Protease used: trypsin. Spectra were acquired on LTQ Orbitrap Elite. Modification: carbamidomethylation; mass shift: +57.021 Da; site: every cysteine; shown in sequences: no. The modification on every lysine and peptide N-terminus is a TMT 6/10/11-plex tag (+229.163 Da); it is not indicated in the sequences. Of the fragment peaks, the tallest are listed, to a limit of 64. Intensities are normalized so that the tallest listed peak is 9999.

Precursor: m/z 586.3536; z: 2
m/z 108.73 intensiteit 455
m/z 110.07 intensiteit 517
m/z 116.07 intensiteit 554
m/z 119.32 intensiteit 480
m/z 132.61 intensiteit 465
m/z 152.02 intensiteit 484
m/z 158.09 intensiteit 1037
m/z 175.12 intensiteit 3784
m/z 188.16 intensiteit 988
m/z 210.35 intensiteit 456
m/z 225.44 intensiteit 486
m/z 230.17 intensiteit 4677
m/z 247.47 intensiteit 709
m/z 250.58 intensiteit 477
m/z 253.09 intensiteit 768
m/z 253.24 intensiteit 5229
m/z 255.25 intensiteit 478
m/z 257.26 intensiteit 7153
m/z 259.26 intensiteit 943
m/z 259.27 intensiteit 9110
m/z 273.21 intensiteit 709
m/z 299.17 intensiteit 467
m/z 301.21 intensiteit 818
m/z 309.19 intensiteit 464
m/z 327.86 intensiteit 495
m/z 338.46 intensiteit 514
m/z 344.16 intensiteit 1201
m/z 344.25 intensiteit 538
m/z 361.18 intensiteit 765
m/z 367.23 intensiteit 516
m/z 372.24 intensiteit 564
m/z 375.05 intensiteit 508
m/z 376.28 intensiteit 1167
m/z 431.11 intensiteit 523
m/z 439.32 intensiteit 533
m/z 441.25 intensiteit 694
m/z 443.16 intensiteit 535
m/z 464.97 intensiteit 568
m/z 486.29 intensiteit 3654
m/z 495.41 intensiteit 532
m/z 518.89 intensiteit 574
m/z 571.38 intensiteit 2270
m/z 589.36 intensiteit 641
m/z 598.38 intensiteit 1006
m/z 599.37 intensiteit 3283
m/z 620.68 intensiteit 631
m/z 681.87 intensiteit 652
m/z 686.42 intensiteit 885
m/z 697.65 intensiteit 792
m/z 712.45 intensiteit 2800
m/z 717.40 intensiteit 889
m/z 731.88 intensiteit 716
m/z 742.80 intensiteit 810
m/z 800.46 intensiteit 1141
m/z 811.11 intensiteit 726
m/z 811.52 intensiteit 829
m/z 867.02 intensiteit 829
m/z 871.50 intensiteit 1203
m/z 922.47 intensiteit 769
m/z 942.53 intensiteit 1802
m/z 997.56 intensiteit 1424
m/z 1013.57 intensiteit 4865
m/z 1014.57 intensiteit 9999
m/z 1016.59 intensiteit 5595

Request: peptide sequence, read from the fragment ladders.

The precursor's neutral mass is 1170.693 Da, given m/z 586.3536 and charge 2+.

y series, C-terminal end first, starting from the mass of water plus a proton (19.018):
y1 175.12: +156.10 = R
y(n) 361.18: +186.06 = a gap that fits W, or A + D, or E + G (order open)
y(n) 686.42: +325.24 = a stretch of undetermined residues
y(n) 800.46: +114.04 = N
y(n) 871.50: +71.04 = A
From the end of the y ladder to the whole peptide (MH+): 300.20 = A with the terminal +229.16

b-ion series, N-terminus onward, starting at 1.007 (a proton):
b1 301.21: +300.20 = A with the terminal +229.16
b2 372.24: +71.03 = A
b3 486.29: +114.05 = N
b4 599.37: +113.08 = L/I
b5 712.45: +113.08 = L/I
b6 811.52: +99.07 = V
From the end of the b ladder to the whole peptide (MH+, less water): 342.17 = a gap that fits R + W (order open)

Reading, N- to C-terminus: AANLLV[186.06]R (unresolved stretches are given as masses). Read L as L or I.

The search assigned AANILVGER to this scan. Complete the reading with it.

GE weighs 186.064, for the gap of 186.06.
Calculated mass 1170.692 Da; observed 1170.693 Da.

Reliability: 0.99
Peaks accounted for: intact tag (230.17) | y1 (175.12) | b3 (486.29) | b4 (599.37) | b5 (712.45) | a4 (571.38) | y8 (871.50) | y3-17 (344.16) | y7 (800.46) | y1-17 (158.09) | y6 (686.42) | b6 (811.52) | b1 (301.21) | y3 (361.18) | a1 (273.21) | b2 (372.24) | a2 (344.25) | internal ANI (299.17)